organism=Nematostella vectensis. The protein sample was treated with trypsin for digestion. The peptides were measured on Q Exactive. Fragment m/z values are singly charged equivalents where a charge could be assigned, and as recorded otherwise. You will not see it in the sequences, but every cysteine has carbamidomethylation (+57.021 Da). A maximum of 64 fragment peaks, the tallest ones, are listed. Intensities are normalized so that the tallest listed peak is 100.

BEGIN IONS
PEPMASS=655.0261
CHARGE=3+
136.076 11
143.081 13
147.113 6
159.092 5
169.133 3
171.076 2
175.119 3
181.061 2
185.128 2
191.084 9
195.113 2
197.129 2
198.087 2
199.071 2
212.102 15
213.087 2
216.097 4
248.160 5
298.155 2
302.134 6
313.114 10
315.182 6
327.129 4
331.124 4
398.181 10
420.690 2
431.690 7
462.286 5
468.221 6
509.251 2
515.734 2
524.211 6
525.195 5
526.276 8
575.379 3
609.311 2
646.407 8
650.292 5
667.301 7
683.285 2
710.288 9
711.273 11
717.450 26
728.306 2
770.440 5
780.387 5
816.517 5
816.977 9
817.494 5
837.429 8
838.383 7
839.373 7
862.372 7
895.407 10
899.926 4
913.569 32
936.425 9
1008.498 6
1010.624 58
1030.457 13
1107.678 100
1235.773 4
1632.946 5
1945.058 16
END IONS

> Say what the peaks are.
1107.678 is y11, 1010.624 is y10, 913.569 is y9, 717.450 is y7, 212.102 is internal PN, 143.081 is internal AA, 711.273 is b6-17, 398.181 is internal PNW, 313.114 is b3-18, 710.288 is b6-18, 816.977 is y15^2, 936.425 is b8-17, 526.276 is internal PNWK, 646.407 is y6, 839.373 is b7-17, 838.383 is b7-18, 147.113 is y1, 468.221 is b8-18^2, 315.182 is internal WK, 524.211 is b5-18, 816.517 is y8, 525.195 is b5-17, 1632.946 is y15, 248.160 is y2, 159.092 is imm. W, 216.097 is b2, 331.124 is b3, 327.129 is internal DPN, 1235.773 is y12, 169.133 is internal PV-28, 575.379 is y5, 213.087 is internal DP, 198.087 is b2-18, 728.306 is b6, 185.128 is internal AL, 199.071 is b2-17, 195.113 is internal PP, 197.129 is internal PV

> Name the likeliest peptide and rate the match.
QSDPNWKPPPVAALTLTK - near certain, 99%

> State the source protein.
Protein disulfide-isomerase (NEMVEDRAFT_v1g193399, A7STM8), residues 166 to 183.

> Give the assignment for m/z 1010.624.
m/z 1010.624: y10, the last 10 residues (PPVAALTLTK), charge 1+.